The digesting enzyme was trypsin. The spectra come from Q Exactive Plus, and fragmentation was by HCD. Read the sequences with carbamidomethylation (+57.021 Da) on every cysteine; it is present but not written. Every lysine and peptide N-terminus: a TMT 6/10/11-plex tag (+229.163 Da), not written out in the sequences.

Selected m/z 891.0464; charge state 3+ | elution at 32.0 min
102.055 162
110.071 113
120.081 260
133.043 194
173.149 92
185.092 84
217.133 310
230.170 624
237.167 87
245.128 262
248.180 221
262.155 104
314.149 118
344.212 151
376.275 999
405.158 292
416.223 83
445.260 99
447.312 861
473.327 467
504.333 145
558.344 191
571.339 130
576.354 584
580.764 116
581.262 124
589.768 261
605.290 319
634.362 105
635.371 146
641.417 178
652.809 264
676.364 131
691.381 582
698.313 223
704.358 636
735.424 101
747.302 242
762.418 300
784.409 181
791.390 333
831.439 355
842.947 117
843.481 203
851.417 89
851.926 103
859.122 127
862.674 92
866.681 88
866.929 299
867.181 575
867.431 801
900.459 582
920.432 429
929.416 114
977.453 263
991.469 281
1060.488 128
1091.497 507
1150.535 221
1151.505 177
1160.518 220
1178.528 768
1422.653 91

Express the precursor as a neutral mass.
Multiplying (m/z − 1.00728) by 3 gives a neutral mass of 2670.117 Da.

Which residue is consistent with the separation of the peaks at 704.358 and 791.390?
For a gap of 87.032, the match is serine (S), with residue mass 87.032.

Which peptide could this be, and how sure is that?
- NTCVSEGNSPFCCS(+79.97)ADEAK: 99%

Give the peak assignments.
376.28 -> y1, 447.31 -> y2, 576.35 -> y3, 691.38 -> y4, 762.42 -> y5, 929.42 -> y6, 747.30 -> y10++, 344.21 -> b1, 445.26 -> b2, 605.29 -> b3, 704.36 -> b4, 791.39 -> b5, 920.43 -> b6, 977.45 -> b7, 1091.50 -> b8, 1178.53 -> b9, 1422.65 -> b11, 558.34 -> y3-H2O, 831.44 -> y6-H3PO4, 416.22 -> y6-H3PO4++, 991.47 -> y7-H3PO4, 1151.51 -> y8-H3PO4, 698.31 -> y10-H3PO4++, 1160.52 -> b9-H2O, 676.36 -> a4, 1150.54 -> a9, 185.09 -> internal SP, 217.13 -> internal PF-CO, 245.13 -> internal PF, 405.16 -> internal PFC, 102.06 -> Imm-E, 120.08 -> Imm-F, 133.04 -> Imm-C(cam), 230.17 -> whole tag

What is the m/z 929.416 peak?
The annotation at m/z 929.416 is y6, which stands for the last 6 residues (SADEAK), charge 1+.